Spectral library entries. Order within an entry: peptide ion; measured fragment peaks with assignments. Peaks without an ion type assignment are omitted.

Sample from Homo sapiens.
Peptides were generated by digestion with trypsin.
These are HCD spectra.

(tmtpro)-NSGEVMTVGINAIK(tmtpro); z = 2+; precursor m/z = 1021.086
305.215;32(tag ion)  419.259;21(b1)
451.321;100(y1)  564.406;26(y2)
635.442;21(y3)  664.357;13(a4)
692.353;54(b4)  749.486;24(y4)
763.429;15(a5)  791.421;52(b5)
919.589;33(y6)  922.461;29(b6)
1005.501;16(b7-H2O)  1012.574;13(precursor-NH3++)
1018.656;12(y7)  1023.509;35(b7)
1104.570;15(b8-H2O)  1119.709;11(y8)
1122.582;22(b8)  1179.594;35(b9)
1292.687;14(b10)
Estimated probability: 0.99